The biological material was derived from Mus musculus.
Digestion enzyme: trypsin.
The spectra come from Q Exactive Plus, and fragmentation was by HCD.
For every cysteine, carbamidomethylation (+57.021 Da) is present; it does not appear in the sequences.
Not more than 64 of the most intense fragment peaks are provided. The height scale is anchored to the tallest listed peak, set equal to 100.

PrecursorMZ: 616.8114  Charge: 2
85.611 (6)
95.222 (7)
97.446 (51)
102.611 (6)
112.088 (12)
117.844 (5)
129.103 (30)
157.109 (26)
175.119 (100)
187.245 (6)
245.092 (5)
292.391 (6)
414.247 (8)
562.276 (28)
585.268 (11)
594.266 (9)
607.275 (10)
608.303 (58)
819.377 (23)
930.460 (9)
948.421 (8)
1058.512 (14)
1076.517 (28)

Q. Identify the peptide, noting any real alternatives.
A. RKEQEQMQR
Confidence in the match: almost certain, 99%
Competing matches: -

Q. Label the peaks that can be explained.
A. 112.088 imm(R-NH3) | 157.109 y1-H2O | 175.119 y1 | 414.247 b3 | 562.276 y4 | 608.303 p-NH3²⁺ | 819.377 y6 | 930.460 b7 | 948.421 y7 | 1058.512 b8 | 1076.517 y8

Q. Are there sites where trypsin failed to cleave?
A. 2 altogether: after R1 and K2.

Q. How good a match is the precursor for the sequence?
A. We calculate m/z 616.8119, so the error is -0.7 ppm.

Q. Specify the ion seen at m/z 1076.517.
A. Ion y8 is the peak at m/z 1076.517: the last 8 residues (KEQEQMQR), charge 1+.